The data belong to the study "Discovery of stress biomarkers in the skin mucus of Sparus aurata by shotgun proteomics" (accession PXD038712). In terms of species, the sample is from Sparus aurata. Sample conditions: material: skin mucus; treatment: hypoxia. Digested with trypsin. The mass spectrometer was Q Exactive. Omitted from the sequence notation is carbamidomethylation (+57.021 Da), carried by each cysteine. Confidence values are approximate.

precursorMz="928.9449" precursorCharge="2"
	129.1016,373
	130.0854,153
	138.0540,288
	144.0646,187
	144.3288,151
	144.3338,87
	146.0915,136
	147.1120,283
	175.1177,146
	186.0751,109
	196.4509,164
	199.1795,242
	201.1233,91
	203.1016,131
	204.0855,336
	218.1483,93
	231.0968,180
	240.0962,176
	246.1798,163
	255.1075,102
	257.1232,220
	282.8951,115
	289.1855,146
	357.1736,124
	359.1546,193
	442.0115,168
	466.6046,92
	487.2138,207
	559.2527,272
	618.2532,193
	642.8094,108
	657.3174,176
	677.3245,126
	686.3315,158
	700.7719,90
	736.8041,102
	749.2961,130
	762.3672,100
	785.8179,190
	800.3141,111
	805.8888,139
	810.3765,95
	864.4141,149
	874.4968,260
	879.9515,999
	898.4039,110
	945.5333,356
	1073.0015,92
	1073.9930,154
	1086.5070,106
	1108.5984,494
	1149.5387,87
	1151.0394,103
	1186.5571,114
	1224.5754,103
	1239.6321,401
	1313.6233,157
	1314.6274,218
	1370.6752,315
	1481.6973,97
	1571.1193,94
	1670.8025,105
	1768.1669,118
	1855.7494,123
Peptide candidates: {"TEQQMMYAGSKNELVK": "99%"}
Modified residues: none | Cleavages seen: 9 of 15 | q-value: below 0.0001 | Source protein: Glia maturation factor (gmfg, A0A671UPP9) | Taxon: Sparus aurata | Residues the ladder does not order: T1-E2, G9-L14
Labelled peaks:
	129.1016,373 = y1-H2O+
	130.0854,153 = y1-NH3+
	138.0540,288 = unassigned
	144.0646,187 = unassigned
	144.3288,151 = unassigned
	144.3338,87 = unassigned
	146.0915,136 = unassigned
	147.1120,283 = y1+
	175.1177,146 = unassigned
	186.0751,109 = unassigned
	196.4509,164 = unassigned
	199.1795,242 = unassigned
	201.1233,91 = unassigned
	203.1016,131 = a2+
	204.0855,336 = unassigned
	218.1483,93 = unassigned
	231.0968,180 = b2+
	240.0962,176 = unassigned
	246.1798,163 = y2+
	255.1075,102 = unassigned
	257.1232,220 = unassigned
	282.8951,115 = unassigned
	289.1855,146 = unassigned
	357.1736,124 = internal-NEL
	359.1546,193 = b3+
	442.0115,168 = unassigned
	466.6046,92 = unassigned
	487.2138,207 = b4+
	559.2527,272 = unassigned
	618.2532,193 = b5+
	642.8094,108 = unassigned
	657.3174,176 = unassigned
	677.3245,126 = y12-NH3++
	686.3315,158 = unassigned
	700.7719,90 = unassigned
	736.8041,102 = unassigned
	749.2961,130 = b6+
	762.3672,100 = unassigned
	785.8179,190 = unassigned
	800.3141,111 = unassigned
	805.8888,139 = unassigned
	810.3765,95 = unassigned
	864.4141,149 = unassigned
	874.4968,260 = y8+
	879.9515,999 = unassigned
	898.4039,110 = unassigned
	945.5333,356 = y9+
	1073.0015,92 = unassigned
	1073.9930,154 = unassigned
	1086.5070,106 = unassigned
	1108.5984,494 = y10+
	1149.5387,87 = unassigned
	1151.0394,103 = unassigned
	1186.5571,114 = unassigned
	1224.5754,103 = unassigned
	1239.6321,401 = y11+
	1313.6233,157 = unassigned
	1314.6274,218 = unassigned
	1370.6752,315 = y12+
	1481.6973,97 = y13-NH3+
	1571.1193,94 = unassigned
	1670.8025,105 = unassigned
	1768.1669,118 = unassigned
	1855.7494,123 = unassigned